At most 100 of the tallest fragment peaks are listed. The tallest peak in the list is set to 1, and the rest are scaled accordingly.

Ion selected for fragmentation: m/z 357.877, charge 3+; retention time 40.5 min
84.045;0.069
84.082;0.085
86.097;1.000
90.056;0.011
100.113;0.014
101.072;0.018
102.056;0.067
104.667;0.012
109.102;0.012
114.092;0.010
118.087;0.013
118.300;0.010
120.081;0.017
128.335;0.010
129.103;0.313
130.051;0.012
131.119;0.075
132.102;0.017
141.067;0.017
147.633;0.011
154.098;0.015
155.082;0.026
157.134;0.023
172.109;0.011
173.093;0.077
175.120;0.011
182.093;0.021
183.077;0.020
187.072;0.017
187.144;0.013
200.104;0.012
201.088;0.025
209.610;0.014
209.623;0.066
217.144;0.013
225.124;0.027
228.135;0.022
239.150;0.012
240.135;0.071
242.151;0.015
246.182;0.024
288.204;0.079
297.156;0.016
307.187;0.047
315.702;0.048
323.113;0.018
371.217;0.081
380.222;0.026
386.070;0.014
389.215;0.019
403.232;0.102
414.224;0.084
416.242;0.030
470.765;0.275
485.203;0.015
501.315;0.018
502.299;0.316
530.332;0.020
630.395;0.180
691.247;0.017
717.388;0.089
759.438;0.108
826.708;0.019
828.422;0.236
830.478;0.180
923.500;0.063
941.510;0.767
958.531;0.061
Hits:
1) IQAEKVDRL	0.99
Modified residues: none
Calculated mass: 1070.6084 Da
Share of listed intensity explained: 72%
Organism: Homo sapiens
Fragment matches: 84.045 = imm(E-H2O); 84.082 = imm(K-NH3); 86.097 = imm(L/I); 101.072 = imm(Q); 102.056 = imm(E); 114.092 = y1-H2O; 132.102 = y1; 172.109 = internal-QA-CO; 173.093 = internal-AE-CO; 183.077 = internal-AE-H2O; 200.104 = internal-QA; 201.088 = internal-AE; 225.124 = b2-NH3; 242.151 = b2; 288.204 = y2; 307.187 = y5-NH3++; 315.702 = y5++; 371.217 = y6-H2O++; 380.222 = y6++; 403.232 = y3; 470.765 = b8++; 502.299 = y4; 630.395 = y5; 759.438 = y6; 830.478 = y7; 923.500 = b8-NH3; 941.510 = y8-NH3; 958.531 = y8

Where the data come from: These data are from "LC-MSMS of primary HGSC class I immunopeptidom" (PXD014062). This sample is of Homo sapiens origin. Recorded for this sample: material: ovarian tumor tissue; clinical group: high-grade serous ovarian carcinoma; extract: MHC class I immunoprecipitated peptides (W6/32). No protease was added before measurement. Instrument for these spectra: Q Exactive HF.